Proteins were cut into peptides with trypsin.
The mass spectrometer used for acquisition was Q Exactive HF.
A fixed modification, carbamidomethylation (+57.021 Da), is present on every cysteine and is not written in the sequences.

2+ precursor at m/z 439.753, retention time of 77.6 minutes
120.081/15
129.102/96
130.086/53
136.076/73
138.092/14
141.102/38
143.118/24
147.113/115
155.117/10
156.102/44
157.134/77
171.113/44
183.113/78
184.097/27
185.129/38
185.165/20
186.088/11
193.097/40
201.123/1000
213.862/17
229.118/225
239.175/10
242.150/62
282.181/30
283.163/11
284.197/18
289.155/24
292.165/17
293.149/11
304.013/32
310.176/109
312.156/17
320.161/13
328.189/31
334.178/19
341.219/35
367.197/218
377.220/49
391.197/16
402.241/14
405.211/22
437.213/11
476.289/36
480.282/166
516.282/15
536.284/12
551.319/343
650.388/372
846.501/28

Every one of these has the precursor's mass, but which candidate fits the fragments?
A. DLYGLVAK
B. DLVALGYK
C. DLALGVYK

The answer is B.

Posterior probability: 0.99
What each peak is: 129.102 y1-H2O | 130.086 y1-NH3 | 136.076 Imm-Y | 143.118 int(VA-CO) | 147.113 y1 | 157.134 int(AL-CO) | 171.113 int(VA) | 185.129 int(AL) | 201.123 a2 | 229.118 b2 | 242.150 int(ALG) | 284.197 int(LVA) | 292.165 y2-H2O | 293.149 y2-NH3 | 310.176 y2 | 328.189 b3 | 334.178 int(LGY) | 341.219 int(VALG) | 367.197 y3 | 405.211 int(ALGY) | 480.282 y4 | 551.319 y5 | 650.388 y6